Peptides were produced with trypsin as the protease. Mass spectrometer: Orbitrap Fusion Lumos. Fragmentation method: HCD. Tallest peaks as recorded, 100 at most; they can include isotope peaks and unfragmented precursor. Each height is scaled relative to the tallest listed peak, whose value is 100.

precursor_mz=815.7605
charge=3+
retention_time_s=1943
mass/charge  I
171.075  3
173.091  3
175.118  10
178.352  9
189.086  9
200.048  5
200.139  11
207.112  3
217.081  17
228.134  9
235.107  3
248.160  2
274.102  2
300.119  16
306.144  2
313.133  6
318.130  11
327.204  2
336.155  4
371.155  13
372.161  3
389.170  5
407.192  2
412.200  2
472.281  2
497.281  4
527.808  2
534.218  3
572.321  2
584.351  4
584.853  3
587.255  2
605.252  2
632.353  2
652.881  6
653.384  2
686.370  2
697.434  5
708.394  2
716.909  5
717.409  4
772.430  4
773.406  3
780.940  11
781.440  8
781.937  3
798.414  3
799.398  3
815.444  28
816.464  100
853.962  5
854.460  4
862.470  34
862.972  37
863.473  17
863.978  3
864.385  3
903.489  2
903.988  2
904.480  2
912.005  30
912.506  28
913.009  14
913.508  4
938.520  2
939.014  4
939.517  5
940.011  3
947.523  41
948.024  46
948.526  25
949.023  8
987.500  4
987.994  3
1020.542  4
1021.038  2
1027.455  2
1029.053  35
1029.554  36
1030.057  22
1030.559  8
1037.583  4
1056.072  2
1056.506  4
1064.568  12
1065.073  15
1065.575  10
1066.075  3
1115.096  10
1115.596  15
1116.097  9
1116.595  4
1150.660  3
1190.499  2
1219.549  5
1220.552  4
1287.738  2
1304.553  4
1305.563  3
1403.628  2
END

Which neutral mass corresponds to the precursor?
With 1.00728 as the proton mass, (m/z − 1.00728) × 3 = 2444.260 Da.

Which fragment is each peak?
175.118  y1 +R
697.434  y6
527.808  y9^2+ +SNR
584.351  y10^2+ +L
652.881  y11^2+ +H
716.909  y12^2+ +Q
780.940  y13^2+ +Q
862.470  y14^2+ +Y
912.005  y15^2+ +V
947.523  y16^2+ +A
1029.053  y17^2+ +Y
1064.568  y18^2+ +A
1115.096  y19^2+ +T
217.081  b2 +SE
318.130  b3 +T
389.170  b4 +A
1037.583  y9-NH3
1150.660  y10-NH3
708.394  y12-NH3^2+
772.430  y13-NH3^2+
853.962  y14-NH3^2+
903.489  y15-NH3^2+
938.520  y16-H2O^2+
939.014  y16-NH3^2+
1020.542  y17-NH3^2+
300.119  b3-H2O
371.155  b4-H2O
534.218  b5-H2O
605.252  b6-H2O
189.086  a2
173.091  TA internal
207.112  AY-CO internal
235.107  AY internal
306.144  AYA internal
327.204  NVL internal
336.155  TAY internal
407.192  TAYA internal
372.161  b4-H2O isotope
584.853  y10^2+ isotope
653.384  y11^2+ isotope
717.409  y12^2+ isotope
781.440  y13^2+ isotope
781.937  y13^2+ 2nd isotope
854.460  y14-NH3^2+ isotope
862.972  y14^2+ isotope
863.473  y14^2+ 2nd isotope
863.978  y14^2+ 3rd isotope
903.988  y15-NH3^2+ isotope
912.506  y15^2+ isotope
913.009  y15^2+ 2nd isotope
913.508  y15^2+ 3rd isotope
939.517  y16-NH3^2+ isotope
940.011  y16-NH3^2+ 2nd isotope
948.024  y16^2+ isotope
948.526  y16^2+ 2nd isotope
949.023  y16^2+ 3rd isotope
1021.038  y17-NH3^2+ isotope
1029.554  y17^2+ isotope
1030.057  y17^2+ 2nd isotope
1030.559  y17^2+ 3rd isotope
1065.073  y18^2+ isotope
1065.575  y18^2+ 2nd isotope
1066.075  y18^2+ 3rd isotope
1115.596  y19^2+ isotope
1116.097  y19^2+ 2nd isotope
1116.595  y19^2+ 3rd isotope

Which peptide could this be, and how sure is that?
SETAYAVYQQHLSNRPVNVLR
Estimated confidence: very strong, 99%
Other contenders: none close

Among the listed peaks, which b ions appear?
b2, b3 and b4.

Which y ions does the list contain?
y1, y6, y9, y10, y11, y12, y13, y14, y15, y16, y17, y18 and y19.

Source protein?
Ferredoxin-dependent glutamate synthase 1, chloroplastic/mitochondrial (GLU1, Q9ZNZ7), residues 924 to 944 (shared; other genes: 3).